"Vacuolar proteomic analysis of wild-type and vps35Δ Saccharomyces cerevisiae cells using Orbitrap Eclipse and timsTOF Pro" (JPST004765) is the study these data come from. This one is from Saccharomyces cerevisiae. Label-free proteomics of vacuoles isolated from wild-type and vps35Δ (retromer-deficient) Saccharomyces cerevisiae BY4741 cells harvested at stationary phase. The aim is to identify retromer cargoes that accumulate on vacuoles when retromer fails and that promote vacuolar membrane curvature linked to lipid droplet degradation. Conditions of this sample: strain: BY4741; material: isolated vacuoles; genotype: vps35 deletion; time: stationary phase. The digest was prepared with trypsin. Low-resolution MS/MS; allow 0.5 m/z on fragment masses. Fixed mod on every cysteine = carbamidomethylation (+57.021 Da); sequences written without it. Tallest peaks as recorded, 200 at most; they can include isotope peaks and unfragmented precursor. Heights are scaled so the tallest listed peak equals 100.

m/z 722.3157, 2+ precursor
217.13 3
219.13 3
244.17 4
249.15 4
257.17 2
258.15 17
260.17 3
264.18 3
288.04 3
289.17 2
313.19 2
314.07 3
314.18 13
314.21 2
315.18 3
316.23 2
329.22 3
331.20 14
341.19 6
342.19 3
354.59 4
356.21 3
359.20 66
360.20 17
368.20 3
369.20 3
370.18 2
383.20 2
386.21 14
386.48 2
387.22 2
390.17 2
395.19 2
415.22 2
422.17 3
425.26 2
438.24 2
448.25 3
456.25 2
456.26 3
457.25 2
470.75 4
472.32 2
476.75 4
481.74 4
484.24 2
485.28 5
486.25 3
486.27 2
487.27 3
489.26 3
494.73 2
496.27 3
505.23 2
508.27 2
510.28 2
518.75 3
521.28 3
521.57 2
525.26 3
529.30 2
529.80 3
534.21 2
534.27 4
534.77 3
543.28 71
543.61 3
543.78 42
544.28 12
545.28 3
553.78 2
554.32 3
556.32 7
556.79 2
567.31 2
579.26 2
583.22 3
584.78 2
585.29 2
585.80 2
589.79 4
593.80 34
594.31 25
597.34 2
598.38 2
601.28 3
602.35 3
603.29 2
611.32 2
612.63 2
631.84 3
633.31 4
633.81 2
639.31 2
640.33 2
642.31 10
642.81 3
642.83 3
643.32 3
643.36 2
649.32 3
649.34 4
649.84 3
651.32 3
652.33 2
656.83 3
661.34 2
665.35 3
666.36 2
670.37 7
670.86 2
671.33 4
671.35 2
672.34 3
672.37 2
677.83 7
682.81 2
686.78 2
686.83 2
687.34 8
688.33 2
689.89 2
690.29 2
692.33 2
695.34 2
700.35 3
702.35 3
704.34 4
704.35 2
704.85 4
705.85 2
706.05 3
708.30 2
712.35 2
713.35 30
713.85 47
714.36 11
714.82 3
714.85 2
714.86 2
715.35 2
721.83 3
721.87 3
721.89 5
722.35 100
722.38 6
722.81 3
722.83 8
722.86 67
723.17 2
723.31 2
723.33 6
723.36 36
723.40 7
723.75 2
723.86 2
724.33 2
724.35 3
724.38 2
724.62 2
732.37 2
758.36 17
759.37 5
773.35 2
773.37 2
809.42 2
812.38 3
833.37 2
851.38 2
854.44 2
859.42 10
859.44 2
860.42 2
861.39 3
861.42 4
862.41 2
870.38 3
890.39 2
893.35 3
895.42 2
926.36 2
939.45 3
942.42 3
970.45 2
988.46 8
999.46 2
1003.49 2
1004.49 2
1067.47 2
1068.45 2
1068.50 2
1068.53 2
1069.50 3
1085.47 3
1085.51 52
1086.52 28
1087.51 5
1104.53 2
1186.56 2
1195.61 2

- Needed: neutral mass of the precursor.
  1442.617 Da. Working: subtract the proton mass 1.00728 from the m/z, then multiply by 2.

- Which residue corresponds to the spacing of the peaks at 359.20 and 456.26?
  The spacing comes out at 97.06. That corresponds to proline (P), residue mass 97.05.

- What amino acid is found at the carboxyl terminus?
  Glutamate (E).

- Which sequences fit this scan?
  1. AADTPETSDAVHTE 99%

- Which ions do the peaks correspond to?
  543.28 y10²⁺, 359.20 b4, 1085.51 y10, 593.80 y11²⁺, 713.35 precursor-H2O²⁺, 1086.52 y10 13C, 360.20 b4 13C, 258.15 b3, 758.36 y7, 331.20 a4, 386.21 y3, 642.31 y12-H2O²⁺, 859.42 y8, 988.46 y9, 556.32 y5, 677.83 y13-H2O²⁺, 341.19 b4-H2O, 485.28 y4, 759.37 y7 13C, 249.15 y2, 870.38 b9-H2O, 456.26 b5, 438.24 b5-H2O, 1195.61 b12, 773.35 b8, 1186.56 y11, 585.29 b6, 970.45 y9-H2O, 567.31 b6-H2O

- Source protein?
  RNA polymerase II-associated protein 1 (PAF1, P38351), residues 419 to 432.

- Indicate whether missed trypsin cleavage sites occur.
  No.

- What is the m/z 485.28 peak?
  m/z: 485.28 | Ion: y4 | Description: the last 4 residues (VHTE), charge 1+